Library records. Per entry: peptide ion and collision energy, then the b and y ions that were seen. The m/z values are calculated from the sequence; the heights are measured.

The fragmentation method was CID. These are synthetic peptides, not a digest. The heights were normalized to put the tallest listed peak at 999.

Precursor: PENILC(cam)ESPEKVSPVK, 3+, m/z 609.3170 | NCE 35
227.103 100 b2
246.181 20 y2
329.218 40 y6^2
341.146 120 b3
343.234 30 y3
393.740 20 y7^2
430.266 60 y4
442.266 130 y8^2
454.230 100 b4
485.782 340 y9^2
529.334 60 y5
550.303 60 y10^2
567.314 120 b5
630.319 230 y11^2
649.308 30 b11^2
657.429 50 y6
686.861 370 y12^2
698.842 50 b12^2
727.344 50 b6
742.359 40 b13^2
743.403 170 y13^2
786.472 50 y7
790.885 60 b14^2
800.424 999 y14^2
840.419 70 b15^2
856.387 180 b7
864.945 340 y15^2
883.525 140 y8
943.419 60 b8
970.557 60 y9
1099.599 20 y10
1259.630 20 y11

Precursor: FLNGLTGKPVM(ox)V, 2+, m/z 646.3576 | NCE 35
261.160 90 b2
265.122 150 y2
364.190 10 y3
374.207 10 y7^2
375.203 90 b3
416.240 10 b8^2
430.749 10 y8^2
432.224 150 b4
461.243 569 y4
464.766 40 b9^2
514.300 20 b10^2
516.281 110 y10^2
545.308 280 b5
572.823 40 y11^2
587.818 410 b11^2
589.338 90 y5
703.377 30 b7
747.407 999 y7
831.472 260 b8
860.491 110 y8
917.512 190 y9
1027.594 190 b10
1031.555 250 y10

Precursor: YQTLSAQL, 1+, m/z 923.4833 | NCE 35
292.129 60 b2
331.198 20 y3
393.177 40 b3
418.230 60 y4
506.261 120 b4
531.314 100 y5
593.293 210 b5
632.361 470 y6
664.330 470 b6
760.420 50 y7
792.389 999 b7

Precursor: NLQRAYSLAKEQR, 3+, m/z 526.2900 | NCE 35
175.119 100 y1
228.134 67 b2
280.661 133 y4^2
303.178 733 y2
316.180 200 y5^2
356.193 33 b3
372.722 133 y6^2
373.701 100 b6^2
416.238 200 y7^2
417.217 67 b7^2
432.220 500 y3
473.759 67 b8^2
497.769 133 y8^2
509.277 133 b9^2
512.294 67 b4
560.315 666 y4
573.325 67 b10^2
583.331 133 b5
611.339 133 y10^2
631.352 699 y5
637.846 999 b11^2
675.368 466 y11^2
701.875 100 b12^2
731.910 100 y12^2
744.436 133 y6
746.394 166 b6
831.468 166 y7
833.426 300 b7
946.510 233 b8
1017.548 300 b9

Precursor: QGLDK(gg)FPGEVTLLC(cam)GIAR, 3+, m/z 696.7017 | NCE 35
246.156 130 y2
288.650 20 y5^2
299.171 20 b3
328.672 10 b5^2
345.192 40 y6^2
359.240 80 y3
402.206 50 b6^2
414.198 50 b4
416.262 490 y4
450.732 10 b7^2
452.258 90 y8^2
501.792 50 y9^2
543.764 70 b9^2
566.313 20 y10^2
576.292 999 y5
593.299 180 b10^2
594.824 30 y11^2
643.350 470 y12^2
656.336 80 b5
689.376 789 y6
700.364 10 b12^2
716.884 50 y13^2
756.906 150 b13^2
802.460 340 y7
803.405 579 b6
836.922 190 b14^2
837.953 170 y14^2
865.433 70 b15^2
895.467 70 y15^2
900.457 30 b7
903.508 410 y8
921.975 160 b16^2
952.009 10 y16^2
957.479 130 b8
980.520 90 y17^2
1002.576 90 y9
1086.521 30 b9
1185.590 40 b10
1188.641 20 y11
1286.638 10 b11

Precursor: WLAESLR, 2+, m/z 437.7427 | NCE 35
175.119 30 y1
288.203 40 y2
300.171 300 b2
371.208 50 b3
375.235 60 y3
500.250 20 b4
504.278 100 y4
575.315 999 y5
688.399 70 y6

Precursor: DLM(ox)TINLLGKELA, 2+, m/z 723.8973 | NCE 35
315.695 20 y6^2
332.182 20 y3
429.258 10 y8^2
460.277 50 y4
517.298 120 y5
558.310 50 b10^2
590.285 40 b5
609.842 20 y11^2
622.831 829 b11^2
630.382 50 y6
666.384 70 y12^2
679.373 999 b12^2
704.328 20 b6
743.466 10 y7
817.412 40 b7
857.509 80 y8
930.496 110 b8
970.593 20 y9
987.518 40 b9
1071.641 10 y10
1115.613 80 b10
1244.656 340 b11

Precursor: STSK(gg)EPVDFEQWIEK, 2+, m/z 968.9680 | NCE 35
389.239 30 y3
518.257 30 b4
547.761 20 y8^2
575.319 80 y4
597.295 20 y9^2
645.822 10 y10^2
647.299 180 b5
681.812 20 b11^2
703.377 60 y5
710.343 10 y11^2
744.352 50 b6
774.852 20 b12^2
831.412 90 y12^2
832.420 60 y6
843.421 90 b7
874.928 180 y13^2
895.915 30 b14^2
925.452 50 y14^2
958.448 40 b8
979.488 130 y7
1094.515 170 y8
1105.516 40 b9
1193.584 20 y9
1234.559 40 b10
1290.636 999 y10
1362.617 30 b11
1419.679 180 y11
1548.697 20 b12
1661.817 40 y12
1790.823 10 b14

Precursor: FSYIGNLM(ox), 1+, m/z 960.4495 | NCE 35
279.137 83 y2
393.180 100 y3
398.171 133 b3
450.202 466 y4
511.255 83 b4
563.286 666 y5
568.277 33 b5
682.320 350 b6
726.349 583 y6
795.404 999 b7
813.381 50 y7